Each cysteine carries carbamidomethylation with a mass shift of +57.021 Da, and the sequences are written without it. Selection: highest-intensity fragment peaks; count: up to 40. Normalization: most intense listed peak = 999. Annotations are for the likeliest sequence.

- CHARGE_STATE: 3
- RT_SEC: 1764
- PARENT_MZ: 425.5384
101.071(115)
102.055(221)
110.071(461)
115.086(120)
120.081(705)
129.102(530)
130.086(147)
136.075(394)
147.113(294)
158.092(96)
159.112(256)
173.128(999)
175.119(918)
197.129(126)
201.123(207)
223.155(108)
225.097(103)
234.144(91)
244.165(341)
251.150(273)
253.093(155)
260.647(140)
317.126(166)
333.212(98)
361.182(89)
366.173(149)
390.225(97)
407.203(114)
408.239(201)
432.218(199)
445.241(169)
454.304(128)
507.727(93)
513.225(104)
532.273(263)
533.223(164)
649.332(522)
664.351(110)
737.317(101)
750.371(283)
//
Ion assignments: y1 +K 147.113; y2 +P 244.165; y4 +SN 445.241; y5 +S 532.273; y9²⁺ 507.727; y1-H2O 129.102; y1-NH3 130.086; imm H 110.071; imm F 120.081
Proposed peptide: FIHDQ[+0.9840]TSSNPK [0.95]
Modifications: deamidation on Q5
Calculated mass: 1273.5939 Da
Explained intensity: 30%
Bonds covered: 5 of 10
From protein: Tricarboxylate transport protein, mitochondrial (Slc25a1, Q8JZU2)
Observed mass: 1273.593 Da
Residues the ladder does not order: F1-I2, H3-T6, S8-N9

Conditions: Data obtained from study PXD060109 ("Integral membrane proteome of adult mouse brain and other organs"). Sample origin: Mus musculus. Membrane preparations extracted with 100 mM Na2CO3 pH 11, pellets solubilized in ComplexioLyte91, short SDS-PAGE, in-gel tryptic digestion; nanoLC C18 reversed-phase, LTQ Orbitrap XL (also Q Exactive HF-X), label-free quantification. The sample was digested using trypsin.